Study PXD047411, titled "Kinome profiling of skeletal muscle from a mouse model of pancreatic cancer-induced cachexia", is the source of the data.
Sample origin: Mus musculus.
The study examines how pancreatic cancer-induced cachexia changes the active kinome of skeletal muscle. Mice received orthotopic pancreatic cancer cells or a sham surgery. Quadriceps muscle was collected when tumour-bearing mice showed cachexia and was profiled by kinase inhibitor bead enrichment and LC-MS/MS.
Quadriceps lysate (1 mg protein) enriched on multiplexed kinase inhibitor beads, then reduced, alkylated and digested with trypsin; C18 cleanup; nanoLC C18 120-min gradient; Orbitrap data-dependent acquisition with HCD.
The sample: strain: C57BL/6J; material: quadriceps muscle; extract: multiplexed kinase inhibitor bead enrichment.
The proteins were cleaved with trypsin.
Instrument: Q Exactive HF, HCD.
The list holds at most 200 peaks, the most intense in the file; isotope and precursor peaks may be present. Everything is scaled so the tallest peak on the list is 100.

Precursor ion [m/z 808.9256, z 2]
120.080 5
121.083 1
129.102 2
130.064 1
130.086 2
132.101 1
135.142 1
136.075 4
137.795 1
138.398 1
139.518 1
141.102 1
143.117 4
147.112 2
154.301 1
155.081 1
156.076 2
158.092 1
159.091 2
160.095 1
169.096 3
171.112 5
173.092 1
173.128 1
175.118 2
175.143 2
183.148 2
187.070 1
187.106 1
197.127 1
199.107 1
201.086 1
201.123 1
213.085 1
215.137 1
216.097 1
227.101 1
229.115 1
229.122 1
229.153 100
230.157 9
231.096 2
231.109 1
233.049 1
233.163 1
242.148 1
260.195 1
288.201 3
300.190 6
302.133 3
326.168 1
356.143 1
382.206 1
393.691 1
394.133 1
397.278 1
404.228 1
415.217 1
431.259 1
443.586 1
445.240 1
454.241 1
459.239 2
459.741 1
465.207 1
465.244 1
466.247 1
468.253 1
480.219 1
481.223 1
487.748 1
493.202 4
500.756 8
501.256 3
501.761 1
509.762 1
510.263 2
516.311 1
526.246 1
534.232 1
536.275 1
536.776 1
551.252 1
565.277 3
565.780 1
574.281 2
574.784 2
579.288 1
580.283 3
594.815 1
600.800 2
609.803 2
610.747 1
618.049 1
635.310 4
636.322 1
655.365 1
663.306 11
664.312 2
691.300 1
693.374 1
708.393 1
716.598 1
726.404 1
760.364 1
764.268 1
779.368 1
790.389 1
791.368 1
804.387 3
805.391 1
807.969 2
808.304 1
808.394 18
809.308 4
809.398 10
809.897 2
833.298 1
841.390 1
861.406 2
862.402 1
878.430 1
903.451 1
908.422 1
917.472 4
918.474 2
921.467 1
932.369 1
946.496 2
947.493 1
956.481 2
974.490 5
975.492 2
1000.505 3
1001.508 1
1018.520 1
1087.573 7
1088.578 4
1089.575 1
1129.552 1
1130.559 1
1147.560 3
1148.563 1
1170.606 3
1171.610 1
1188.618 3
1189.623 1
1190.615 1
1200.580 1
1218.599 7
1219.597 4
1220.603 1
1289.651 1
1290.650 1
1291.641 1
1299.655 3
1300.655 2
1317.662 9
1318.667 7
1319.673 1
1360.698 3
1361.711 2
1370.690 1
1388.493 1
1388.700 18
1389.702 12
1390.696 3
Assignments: y1 (132.101); y2 (229.153); y3 (300.190); b2 (171.112); b5 (526.246); b6 (663.306); b7 (760.364); b8 (861.406); b9 (974.490); b9++ (487.748); b10 (1087.573); b11 (1188.618); b11++ (594.815); b12 (1317.662); b13 (1388.700); b9-H2O (956.481); b11-H2O (1170.606); b12-H2O (1299.655); b13-H2O (1370.690); a2 (143.117); a6 (635.310); a9 (946.496); a13 (1360.698); int AP-CO (141.102); int AP (169.096); int EA-CO (173.092); int TL-H2O (197.127); int PT (199.107); int EA (201.086); int TE-H2O (213.085); int TL (215.137); int PE (227.101); int TE (231.096); int TEA (302.133); int PEE (356.143); int LTEA (415.217); int EHPT (465.207); int PEEH (493.202); int PTLLTE (655.365); int PEEHPT (691.300); y2 iso1 (230.157); b6 iso1 (664.312); b8 iso1 (862.402); a9 iso1 (947.493); b9 iso1 (975.492); b10 iso1 (1088.578); b10 iso2 (1089.575); b11-H2O iso1 (1171.610); b11 iso1 (1189.623); b12-H2O iso1 (1300.655); b12 iso1 (1318.667); b12 iso2 (1319.673); a13 iso1 (1361.711); b13 iso1 (1389.702); b13 iso2 (1390.696)
ID: VAPEEHPTLLTEAPL [0.99]
Chemical formula: C73H117N17O24
Matched intensity: 58%
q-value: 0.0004
Precursor neutral mass: 1615.837 Da
Order not fixed by the main ion series: V1-A2, P3-E5